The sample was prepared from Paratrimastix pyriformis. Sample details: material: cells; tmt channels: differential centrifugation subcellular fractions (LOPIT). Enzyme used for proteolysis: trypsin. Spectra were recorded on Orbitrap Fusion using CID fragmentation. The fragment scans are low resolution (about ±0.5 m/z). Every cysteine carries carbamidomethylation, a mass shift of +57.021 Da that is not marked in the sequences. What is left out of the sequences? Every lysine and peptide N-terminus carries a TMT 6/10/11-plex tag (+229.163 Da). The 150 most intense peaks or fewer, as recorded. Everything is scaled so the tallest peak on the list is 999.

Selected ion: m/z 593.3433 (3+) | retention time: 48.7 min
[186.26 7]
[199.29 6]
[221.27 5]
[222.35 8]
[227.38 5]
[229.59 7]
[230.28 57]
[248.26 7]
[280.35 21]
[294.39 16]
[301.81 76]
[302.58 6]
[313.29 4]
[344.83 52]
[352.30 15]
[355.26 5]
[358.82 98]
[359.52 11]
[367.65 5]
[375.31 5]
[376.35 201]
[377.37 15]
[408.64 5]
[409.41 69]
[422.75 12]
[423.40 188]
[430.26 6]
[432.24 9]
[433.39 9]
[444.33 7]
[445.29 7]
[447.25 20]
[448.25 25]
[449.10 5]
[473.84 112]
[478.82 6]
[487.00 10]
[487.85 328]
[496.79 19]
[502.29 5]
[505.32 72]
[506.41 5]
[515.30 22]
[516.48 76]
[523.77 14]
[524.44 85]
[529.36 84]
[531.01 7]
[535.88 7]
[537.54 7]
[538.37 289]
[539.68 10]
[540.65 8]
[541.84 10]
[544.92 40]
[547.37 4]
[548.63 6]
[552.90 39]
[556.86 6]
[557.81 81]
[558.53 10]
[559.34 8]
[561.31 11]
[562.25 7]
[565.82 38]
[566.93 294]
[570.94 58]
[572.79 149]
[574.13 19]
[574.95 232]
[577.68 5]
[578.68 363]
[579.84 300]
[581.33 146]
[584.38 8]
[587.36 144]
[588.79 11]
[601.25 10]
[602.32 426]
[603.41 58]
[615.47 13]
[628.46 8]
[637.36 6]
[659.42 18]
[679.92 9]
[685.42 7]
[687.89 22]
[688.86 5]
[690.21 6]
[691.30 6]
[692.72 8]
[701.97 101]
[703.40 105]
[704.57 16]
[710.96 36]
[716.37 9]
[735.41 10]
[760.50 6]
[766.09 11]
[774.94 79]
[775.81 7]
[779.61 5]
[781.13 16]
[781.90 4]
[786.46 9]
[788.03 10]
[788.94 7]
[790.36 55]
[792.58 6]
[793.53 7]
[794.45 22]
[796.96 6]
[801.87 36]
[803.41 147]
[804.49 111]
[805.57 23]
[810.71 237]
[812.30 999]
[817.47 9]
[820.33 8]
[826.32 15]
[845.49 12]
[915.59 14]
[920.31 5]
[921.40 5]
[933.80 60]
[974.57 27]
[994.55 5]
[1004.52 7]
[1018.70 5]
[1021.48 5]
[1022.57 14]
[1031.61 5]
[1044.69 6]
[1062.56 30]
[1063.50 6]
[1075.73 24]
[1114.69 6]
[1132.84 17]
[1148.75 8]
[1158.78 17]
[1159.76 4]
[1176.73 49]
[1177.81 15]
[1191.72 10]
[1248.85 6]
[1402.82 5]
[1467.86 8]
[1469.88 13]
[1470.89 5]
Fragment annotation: 376.35 = y1; 505.32 = y2; 602.32 = y3; 301.81 = y3++; 703.40 = y4; 1062.56 = y7; 358.82 = b2++; 423.40 = b3++; 974.57 = b4; 487.85 = b4++; 1075.73 = b5; 538.37 = b5++; 1176.73 = b6; 701.97 = b8++; 529.36 = b5-H2O++; 377.37 = y1 isotope; 506.41 = y2 isotope; 603.41 = y3 isotope; 704.57 = y4 isotope; 1063.50 = y7 isotope; 1177.81 = b6 isotope
ID: KEEETTPEK (99%)
Modified residues: only the fixed ones | Elemental formula: C69[13C]12H135N14[15N]3O26 | Calculated monoisotopic mass: 1777.0078 Da | Share of listed intensity explained: 30% | Bond coverage: 7 of 8 | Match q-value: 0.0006 | Source protein: 40S ribosomal protein S25 (PAPYR_1812, A0ABQ8UUD8) | Residues: 102-110 | Species: Paratrimastix pyriformis | Neutral mass: 1777.008 Da | Order not fixed by the main ion series: K1-E2